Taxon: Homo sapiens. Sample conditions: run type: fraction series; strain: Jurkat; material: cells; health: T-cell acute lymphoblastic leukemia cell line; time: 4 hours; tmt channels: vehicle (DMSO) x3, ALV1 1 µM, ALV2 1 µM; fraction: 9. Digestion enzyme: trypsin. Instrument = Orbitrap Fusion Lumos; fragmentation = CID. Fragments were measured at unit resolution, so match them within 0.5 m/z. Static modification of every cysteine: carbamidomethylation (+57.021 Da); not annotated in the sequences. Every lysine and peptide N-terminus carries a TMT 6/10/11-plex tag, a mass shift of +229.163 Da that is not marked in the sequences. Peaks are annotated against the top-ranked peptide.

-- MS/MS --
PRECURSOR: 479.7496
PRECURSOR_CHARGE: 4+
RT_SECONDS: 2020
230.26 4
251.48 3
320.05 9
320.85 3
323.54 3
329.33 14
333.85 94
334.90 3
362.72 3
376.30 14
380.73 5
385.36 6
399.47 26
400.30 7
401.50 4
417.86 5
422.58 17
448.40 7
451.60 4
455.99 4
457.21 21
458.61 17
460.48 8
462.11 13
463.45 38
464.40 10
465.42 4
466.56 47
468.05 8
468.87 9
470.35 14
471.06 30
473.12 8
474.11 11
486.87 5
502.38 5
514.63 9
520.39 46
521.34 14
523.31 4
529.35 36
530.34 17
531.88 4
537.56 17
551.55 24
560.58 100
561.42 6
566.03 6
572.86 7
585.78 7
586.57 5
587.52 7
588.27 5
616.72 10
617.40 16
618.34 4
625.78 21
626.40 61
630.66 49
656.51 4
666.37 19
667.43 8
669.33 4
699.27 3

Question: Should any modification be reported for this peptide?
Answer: No, there is none to report.

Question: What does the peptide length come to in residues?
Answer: Its length is 13 residues.

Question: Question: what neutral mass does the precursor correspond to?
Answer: The expression (m/z − 1.00728) × 4 evaluates to 1914.969 Da.

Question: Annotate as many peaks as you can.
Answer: y1 +K (376.30), y3 +GS (520.39), y4++ +H (329.33), y6++ +GE (422.58), y7++ +E (486.87), y8++ +F (560.58), y9++ +M (625.78), b3 +AVE (529.35), b4 +H (666.37), b4++ (333.85), b5++ +M (399.47), b7++ +FE (537.56), b9++ +GE (630.66), b10+++ +H (466.56), y3-H2O (502.38), y2 or y10+++ (463.45), y3 iso1 (521.34), b3 iso1 (530.34), b4 iso1 (667.43)

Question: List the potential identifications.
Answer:
  AVEHMFEGEHGSK (near certain, 99%)

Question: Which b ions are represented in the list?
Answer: b3, b4, b5, b7, b9 and b10.

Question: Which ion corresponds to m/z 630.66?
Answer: The m/z 630.66 peak is b9++, meaning the first 9 residues (AVEHMFEGE), charge 2+.

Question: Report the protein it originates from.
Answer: Spindlin-2A (SPIN2A, Q99865), residues 132 to 144; the same sequence is also encoded elsewhere (other genes: 1).

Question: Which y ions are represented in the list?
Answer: y1, y3, y4, y6, y7, y8 and y9.